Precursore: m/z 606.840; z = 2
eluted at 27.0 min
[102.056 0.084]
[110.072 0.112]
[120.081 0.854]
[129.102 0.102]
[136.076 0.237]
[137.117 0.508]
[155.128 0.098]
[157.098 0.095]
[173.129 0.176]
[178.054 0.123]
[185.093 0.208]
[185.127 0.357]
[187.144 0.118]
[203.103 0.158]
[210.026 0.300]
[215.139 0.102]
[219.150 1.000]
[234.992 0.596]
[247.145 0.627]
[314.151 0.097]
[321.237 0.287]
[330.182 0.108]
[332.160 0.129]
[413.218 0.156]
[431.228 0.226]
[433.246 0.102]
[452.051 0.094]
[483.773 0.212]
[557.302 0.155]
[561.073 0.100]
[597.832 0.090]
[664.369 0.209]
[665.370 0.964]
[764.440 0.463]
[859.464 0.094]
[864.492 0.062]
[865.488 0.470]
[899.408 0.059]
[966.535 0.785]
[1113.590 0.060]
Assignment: VFTTVGSAEK[+8.0142]R[+10.0083]
Certainty: very strong, 99%
Alternative assignments: none
Elemental formula: C40[13C]12H87N9[15N]6O17
Theoretical neutral mass: 1211.6629 Da
Cleavages seen: 7 of 10
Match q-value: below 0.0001
Source protein: Fatty acid synthase (FASN, P49327)
Residues the ladder does not order: G6-E9
What each peak is:
m/z 185.127: y1 +R[+10.0083]
m/z 321.237: y2 +K[+8.0142]
m/z 665.370: y6
m/z 764.440: y7 +V
m/z 865.488: y8 +T
m/z 433.246: y8++
m/z 966.535: y9 +T
m/z 483.773: y9++
m/z 557.302: y10++ +F
m/z 247.145: b2 +VF
m/z 330.182: b3-H2O
m/z 431.228: b4-H2O
m/z 219.150: a2
m/z 597.832: precursor-H2O++
m/z 129.102: internal VG-CO
m/z 157.098: internal VG
m/z 185.093: internal TT-H2O
m/z 203.103: internal TT
m/z 102.056: immonium E
m/z 120.081: immonium F

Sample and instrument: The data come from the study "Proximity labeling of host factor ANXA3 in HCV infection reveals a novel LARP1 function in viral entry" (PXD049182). SILAC-labeled Huh7.5 cells, biotin labeling, streptavidin pull-down of mixed light/heavy lysates, SDS-PAGE and in-gel trypsin digestion; nanoAcquity C18 60 min gradient, Q Exactive DDA top15 HCD. Digestion was done with trypsin. Instrument and fragmentation method: Q Exactive, HCD.